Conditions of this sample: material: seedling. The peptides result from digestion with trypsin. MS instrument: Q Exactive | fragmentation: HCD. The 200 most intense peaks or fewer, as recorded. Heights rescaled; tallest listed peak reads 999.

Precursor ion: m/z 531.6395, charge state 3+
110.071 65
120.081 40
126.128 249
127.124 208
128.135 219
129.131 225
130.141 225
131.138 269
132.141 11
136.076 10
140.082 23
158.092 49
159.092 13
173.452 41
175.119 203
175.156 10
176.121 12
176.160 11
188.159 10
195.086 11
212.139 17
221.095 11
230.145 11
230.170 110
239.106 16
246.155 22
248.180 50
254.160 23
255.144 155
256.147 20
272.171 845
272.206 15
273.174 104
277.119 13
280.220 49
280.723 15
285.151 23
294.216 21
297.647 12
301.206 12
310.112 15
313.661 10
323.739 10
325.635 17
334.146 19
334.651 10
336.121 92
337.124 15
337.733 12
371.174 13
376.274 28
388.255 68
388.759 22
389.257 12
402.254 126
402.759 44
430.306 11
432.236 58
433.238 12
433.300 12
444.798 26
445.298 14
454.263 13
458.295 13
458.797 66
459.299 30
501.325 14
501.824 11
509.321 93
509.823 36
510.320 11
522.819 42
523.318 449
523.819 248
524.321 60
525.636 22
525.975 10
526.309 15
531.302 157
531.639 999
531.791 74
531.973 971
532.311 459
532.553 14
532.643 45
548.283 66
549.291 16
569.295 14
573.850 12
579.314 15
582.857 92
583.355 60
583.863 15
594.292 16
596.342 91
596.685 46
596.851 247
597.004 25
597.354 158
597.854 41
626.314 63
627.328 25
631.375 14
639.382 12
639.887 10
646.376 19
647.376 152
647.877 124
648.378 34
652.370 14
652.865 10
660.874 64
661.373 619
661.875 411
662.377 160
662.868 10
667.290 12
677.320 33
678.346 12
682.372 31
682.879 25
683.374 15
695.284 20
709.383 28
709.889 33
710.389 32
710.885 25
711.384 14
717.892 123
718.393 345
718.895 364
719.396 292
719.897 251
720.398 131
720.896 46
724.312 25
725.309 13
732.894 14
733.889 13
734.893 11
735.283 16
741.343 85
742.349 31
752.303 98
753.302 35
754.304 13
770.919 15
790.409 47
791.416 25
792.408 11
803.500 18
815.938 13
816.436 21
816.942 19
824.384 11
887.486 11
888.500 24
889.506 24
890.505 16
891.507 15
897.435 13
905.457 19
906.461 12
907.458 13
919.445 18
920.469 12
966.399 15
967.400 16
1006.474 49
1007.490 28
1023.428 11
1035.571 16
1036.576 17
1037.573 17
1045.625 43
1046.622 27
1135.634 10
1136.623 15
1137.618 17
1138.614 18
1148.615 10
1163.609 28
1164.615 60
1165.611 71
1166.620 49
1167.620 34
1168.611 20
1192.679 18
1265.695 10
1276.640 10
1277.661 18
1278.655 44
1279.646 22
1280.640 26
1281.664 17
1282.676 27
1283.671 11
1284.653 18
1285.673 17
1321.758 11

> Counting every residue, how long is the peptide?
Its length is 9 residues.

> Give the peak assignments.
{"175.119": "y(1)", "272.171": "y(2)", "548.283": "y(4)", "677.320": "y(5)", "790.409": "y(6)", "919.445": "y(7)", "1006.474": "y(8)", "294.216": "b(1)++", "337.733": "b(2)++", "803.500": "b(3)", "402.254": "b(3)++", "458.797": "b(4)++", "1045.625": "b(5)", "523.318": "b(5)++", "596.851": "b(6)++", "661.373": "b(7)++", "158.092": "y(1)-NH3", "254.160": "y(2)-H2O", "255.144": "y(2)-NH3", "652.370": "b(7)-H2O++", "525.636": "p-H2O+++", "531.639": "p+++", "277.119": "internal EF", "120.081": "immonium F", "230.170": "cleaved tag", "126.128": "reporter", "127.124": "reporter", "128.135": "reporter", "129.131": "reporter", "130.141": "reporter", "131.138": "reporter", "132.141": "reporter iso1", "176.121": "y(1) iso1", "256.147": "y(2)-NH3 iso1", "273.174": "y(2) iso1", "402.759": "b(3)++ iso1", "459.299": "b(4)++ iso1", "523.819": "b(5)++ iso1", "524.321": "b(5)++ iso2", "525.975": "p-H2O+++ iso1", "526.309": "p-H2O+++ iso2", "531.973": "p+++ iso1", "532.311": "p+++ iso2", "532.643": "p+++ iso3", "549.291": "y(4) iso1", "597.354": "b(6)++ iso1", "597.854": "b(6)++ iso2", "652.865": "b(7)-H2O++ iso1", "661.875": "b(7)++ iso1", "662.377": "b(7)++ iso2", "791.416": "y(6) iso1", "1046.622": "b(5) iso1"}

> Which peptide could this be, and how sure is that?
(+229.16)-K(+229.16)SELEFEPR
Confidence: secure
Competing matches: none

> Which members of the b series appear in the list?
b1, b2, b3, b4, b5, b6 and b7.